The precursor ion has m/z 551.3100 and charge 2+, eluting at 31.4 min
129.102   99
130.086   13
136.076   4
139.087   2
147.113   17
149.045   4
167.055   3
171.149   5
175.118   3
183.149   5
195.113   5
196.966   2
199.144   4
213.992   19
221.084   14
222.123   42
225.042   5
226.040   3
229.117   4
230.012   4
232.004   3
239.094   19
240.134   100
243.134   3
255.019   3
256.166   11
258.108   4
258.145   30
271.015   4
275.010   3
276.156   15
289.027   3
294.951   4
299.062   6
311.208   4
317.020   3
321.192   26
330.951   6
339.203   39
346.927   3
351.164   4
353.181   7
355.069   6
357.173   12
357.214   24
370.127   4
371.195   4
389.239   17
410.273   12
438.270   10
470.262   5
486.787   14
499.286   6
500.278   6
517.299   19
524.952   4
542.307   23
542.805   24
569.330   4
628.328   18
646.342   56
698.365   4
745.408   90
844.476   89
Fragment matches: y1 +K 147.113, y2 +E 276.156, y3 +L 389.239, y4 +Q 517.299, y5 +E 646.342, y6 +V 745.408, y7 +V 844.476, y8^2 +K 486.787, b2 +Q[Deamidated]K 258.145, b3 +V 357.214, y1-H2O 129.102, y1-NH3 130.086, y4-H2O 499.286, y5-H2O 628.328, b2-H2O 240.134, b3-H2O 339.203, b4-H2O 438.270, prec-H2O^2 542.307, internal VV-CO 171.149, internal VV 199.144, internal VE 229.117, internal LE 243.134, internal EQ 258.108, internal EQL-H2O 353.181, internal EQL 371.195, internal VEQL 470.262, prec-H2O^2+i 542.805
Proposed sequence: Q[Deamidated]KVVEQLEK, 0.99
Molecular formula: C48H84N12O17
Calculated monoisotopic mass: 1100.6077 Da
Precursor mass error: -2.1 ppm
Intensity explained: 73%
Bonds covered: 8 of 8
Protein match: Dipeptidyl peptidase 3 (DPP3, Q9NY33)
Residues: 256-264
Stretches of unproven order: none

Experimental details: Biological source: Homo sapiens. Frag. method: HCD.